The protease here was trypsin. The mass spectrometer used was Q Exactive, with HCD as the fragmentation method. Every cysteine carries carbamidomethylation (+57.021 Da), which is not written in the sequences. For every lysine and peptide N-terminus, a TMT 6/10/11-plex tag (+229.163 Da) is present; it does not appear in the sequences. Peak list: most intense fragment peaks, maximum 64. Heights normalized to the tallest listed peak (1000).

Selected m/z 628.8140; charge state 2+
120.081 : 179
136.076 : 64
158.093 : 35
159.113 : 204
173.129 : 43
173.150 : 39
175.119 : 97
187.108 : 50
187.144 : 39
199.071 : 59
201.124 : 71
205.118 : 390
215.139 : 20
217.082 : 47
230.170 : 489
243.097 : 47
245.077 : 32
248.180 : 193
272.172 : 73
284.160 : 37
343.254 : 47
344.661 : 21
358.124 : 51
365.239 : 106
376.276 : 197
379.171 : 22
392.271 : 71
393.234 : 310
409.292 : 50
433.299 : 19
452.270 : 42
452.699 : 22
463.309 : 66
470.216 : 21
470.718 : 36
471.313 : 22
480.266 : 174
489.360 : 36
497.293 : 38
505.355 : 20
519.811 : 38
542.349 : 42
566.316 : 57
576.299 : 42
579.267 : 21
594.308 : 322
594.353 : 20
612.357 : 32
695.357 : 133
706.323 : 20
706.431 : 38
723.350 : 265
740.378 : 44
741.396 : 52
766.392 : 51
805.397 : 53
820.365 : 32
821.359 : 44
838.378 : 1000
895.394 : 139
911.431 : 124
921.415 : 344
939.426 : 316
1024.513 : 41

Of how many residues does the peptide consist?
A total of 9 residues.

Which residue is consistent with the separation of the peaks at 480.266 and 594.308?
gap=114.042; residue=asparagine (N); residue mass=114.043

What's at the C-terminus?
Valine, i.e. V.

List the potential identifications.
YSNEDTLSV
How sure: 0.99

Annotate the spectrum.
m/z 136.076: imm(Y)
m/z 173.129: int. LS-CO
m/z 187.108: y2-H2O+
m/z 187.144: int. TL-CO
m/z 199.071: int. DT-H2O
m/z 201.124: int. LS
m/z 205.118: y2+
m/z 215.139: int. TL
m/z 217.082: int. DT
m/z 230.170: intact tag
m/z 245.077: int. ED
m/z 365.239: a1+
m/z 393.234: b1+
m/z 452.270: a2+
m/z 480.266: b2+
m/z 566.316: a3+
m/z 576.299: b3-H2O+
m/z 594.308: b3+
m/z 695.357: a4+
m/z 706.323: b4-NH3+
m/z 723.350: b4+
m/z 820.365: b5-H2O+
m/z 821.359: b5-NH3+
m/z 838.378: b5+
m/z 911.431: a6+
m/z 921.415: b6-H2O+
m/z 939.426: b6+

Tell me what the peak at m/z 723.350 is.
Ion: b4+. m/z: 723.350. Corresponds to the first 4 residues (YSNE), charge 1+.

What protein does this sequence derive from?
Elongation factor 1-gamma (EEF1G, P26641), residues 297 to 305.

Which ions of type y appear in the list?
y2.